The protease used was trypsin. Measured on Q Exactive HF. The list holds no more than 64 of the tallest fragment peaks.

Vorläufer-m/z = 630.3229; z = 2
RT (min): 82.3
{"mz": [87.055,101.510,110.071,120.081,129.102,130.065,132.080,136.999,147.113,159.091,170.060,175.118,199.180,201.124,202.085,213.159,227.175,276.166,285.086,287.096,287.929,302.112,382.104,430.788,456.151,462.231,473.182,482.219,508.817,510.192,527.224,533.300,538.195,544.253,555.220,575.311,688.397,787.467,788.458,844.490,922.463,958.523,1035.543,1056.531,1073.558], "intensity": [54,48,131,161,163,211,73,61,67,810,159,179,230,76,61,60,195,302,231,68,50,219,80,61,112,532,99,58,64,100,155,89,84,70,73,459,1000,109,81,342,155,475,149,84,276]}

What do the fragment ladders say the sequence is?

The neutral mass is 1258.631 Da for the 2+ precursor at m/z 630.3229.

Start at 19.018 (water plus a proton) and follow the y series from the C-terminus:
y1 175.118: +156.100 = R
y2 276.166: +101.048 = T
y(n) 462.231: +186.065 = a gap (could be W, or A + D, or E + G, in either order)
y(n) 575.311: +113.080 = L/I
y(n) 688.397: +113.086 = L/I
y(n) 787.467: +99.070 = V
y(n) 844.490: +57.023 = G
y(n) 958.523: +114.033 = N
y(n) 1073.558: +115.035 = D
The gap from the last y ion to the whole peptide (MH+) is 186.08, which corresponds to W

b series, read from the N-terminus, beginning at a proton (1.007):
b2 302.112: +301.105 = a gap (could be D + W, in either order)
b4 473.182: +171.070 = a gap (could be G + N, in either order)

That gives WDNGVLL<gap 186.065>TR; these steps do not settle the rest. L = Leu or Ile.

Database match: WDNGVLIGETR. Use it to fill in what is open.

- GE: calculated 186.064, observed 186.065
Whole peptide: calculated 1258.631 Da, measured 1258.631.

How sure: 0.99
Labelled peaks: 175.118: y1 | 276.166: y2 | 462.231: y4 | 575.311: y5 | 688.397: y6 | 787.467: y7 | 844.490: y8 | 958.523: y9 | 1073.558: y10 | 302.112: b2 | 473.182: b4 | 1056.531: y10-NH3 | 456.151: b4-NH3 | 555.220: b5-NH3 | 199.180: internal LI-CO | 213.159: internal VL | 227.175: internal LI | 287.096: internal DNG | 87.055: imm(N) | 159.091: imm(W)